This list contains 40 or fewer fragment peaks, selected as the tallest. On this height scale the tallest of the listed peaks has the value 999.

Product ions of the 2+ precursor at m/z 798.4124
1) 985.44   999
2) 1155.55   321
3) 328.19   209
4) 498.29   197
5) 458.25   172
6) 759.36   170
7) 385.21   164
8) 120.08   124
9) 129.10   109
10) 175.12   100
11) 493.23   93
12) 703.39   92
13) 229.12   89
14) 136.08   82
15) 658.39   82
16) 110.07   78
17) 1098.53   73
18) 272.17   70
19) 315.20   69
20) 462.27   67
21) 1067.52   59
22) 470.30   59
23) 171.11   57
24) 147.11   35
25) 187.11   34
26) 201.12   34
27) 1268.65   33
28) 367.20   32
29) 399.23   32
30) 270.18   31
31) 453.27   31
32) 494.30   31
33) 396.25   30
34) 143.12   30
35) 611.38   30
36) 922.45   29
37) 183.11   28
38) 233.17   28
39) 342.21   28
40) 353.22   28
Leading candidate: LDVIGLPGEEDWPR (confidence 0.99)
Modified residues: none
Monoisotopic mass: 1594.7991 Da
Mass error: +7.0 ppm
Bonds covered: 8 of 13
From protein: Cyclin-dependent kinase 6 (CDK6, Q00534)
Protein positions: 232-245
Peaks accounted for: [(143.12, "internal-IG-CO"), (171.11, "internal-IG"), (175.12, "y1"), (201.12, "a2"), (229.12, "b2"), (270.18, "internal-VIG"), (272.17, "y2"), (328.19, "b3"), (385.21, "internal-DVIG"), (458.25, "y3"), (470.30, "a5"), (493.23, "y8^2+"), (498.29, "b5"), (611.38, "b6"), (985.44, "y8"), (1098.53, "y9"), (1155.55, "y10")]

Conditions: Species: Homo sapiens. The experiment used HCD for fragmentation.